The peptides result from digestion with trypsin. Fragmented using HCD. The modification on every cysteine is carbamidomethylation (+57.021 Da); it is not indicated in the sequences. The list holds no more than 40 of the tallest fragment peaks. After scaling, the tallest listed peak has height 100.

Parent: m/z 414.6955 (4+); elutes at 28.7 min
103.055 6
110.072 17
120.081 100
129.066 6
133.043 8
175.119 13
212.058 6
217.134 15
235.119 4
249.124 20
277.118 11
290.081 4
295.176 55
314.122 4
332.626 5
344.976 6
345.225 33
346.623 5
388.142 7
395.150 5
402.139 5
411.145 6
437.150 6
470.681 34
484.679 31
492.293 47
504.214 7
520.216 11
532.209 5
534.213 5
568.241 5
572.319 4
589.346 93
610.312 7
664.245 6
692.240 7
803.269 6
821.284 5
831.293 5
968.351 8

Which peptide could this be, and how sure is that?
- FECPHCHVPFGLR: 99%

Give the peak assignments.
175.119: y1, 345.225: y3, 492.293: y4, 589.346: y5, 295.176: y5++, 610.312: y10++, 277.118: b2, 437.150: b3, 831.293: b6, 968.351: b7, 484.679: b7++, 534.213: b8++, 572.319: y5-NH3, 249.124: a2, 235.119: int. PH, 290.081: int. EC, 395.150: int. CPH, 532.209: int. PHCH, 110.072: immonium H, 120.081: immonium F, 133.043: immonium C(cam)

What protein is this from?
Zinc finger protein 296 (ZNF296, Q8WUU4), residues 445 to 457.

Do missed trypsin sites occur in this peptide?
Missed sites: 0.